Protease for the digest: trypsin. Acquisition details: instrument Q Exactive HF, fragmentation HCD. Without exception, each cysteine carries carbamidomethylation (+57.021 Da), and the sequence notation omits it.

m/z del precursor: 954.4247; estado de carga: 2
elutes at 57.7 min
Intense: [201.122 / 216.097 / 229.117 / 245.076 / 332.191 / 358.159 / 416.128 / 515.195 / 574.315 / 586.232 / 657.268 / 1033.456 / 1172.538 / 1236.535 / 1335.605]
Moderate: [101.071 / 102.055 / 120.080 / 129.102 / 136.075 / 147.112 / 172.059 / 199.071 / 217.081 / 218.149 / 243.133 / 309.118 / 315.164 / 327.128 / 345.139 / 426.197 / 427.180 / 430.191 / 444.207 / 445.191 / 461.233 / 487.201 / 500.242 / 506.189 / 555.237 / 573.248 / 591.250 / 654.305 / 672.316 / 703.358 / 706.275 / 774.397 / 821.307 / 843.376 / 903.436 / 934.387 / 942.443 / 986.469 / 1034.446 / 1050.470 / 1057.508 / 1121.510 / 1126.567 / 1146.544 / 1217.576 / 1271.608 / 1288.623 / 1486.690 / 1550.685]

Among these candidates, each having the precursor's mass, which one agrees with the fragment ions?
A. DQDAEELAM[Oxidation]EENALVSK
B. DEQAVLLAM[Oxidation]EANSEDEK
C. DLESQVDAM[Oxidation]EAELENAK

Option C.

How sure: 0.99
Peak identities: 101.07: Imm-Q, 102.06: Imm-E, 129.10: y1-H2O, 147.11: y1, 199.07: ES-H2O internal, 201.12: a2, 216.10: SQ internal, 217.08: ES internal, 218.15: y2, 229.12: b2, 243.13: LE internal, 315.16: y3-NH3, 327.13: ESQ-H2O internal, 332.19: y3, 345.14: ESQ internal, 358.16: b3, 427.18: b4-H2O, 430.19: SQVD internal, 444.21: y4-NH3, 445.19: b4, 461.23: y4, 555.24: b5-H2O, 573.25: b5, 574.32: y5, 654.31: b6-H2O, 672.32: b6, 703.36: y6, 774.40: y7, 903.44: y8, 986.47: y9-CH4SO, 1050.47: y9, 1057.51: y10-CH4SO, 1121.51: y10, 1172.54: y11-CH4SO, 1236.54: y11, 1271.61: y12-CH4SO, 1335.61: y12, 1486.69: y14-CH4SO, 1550.69: y14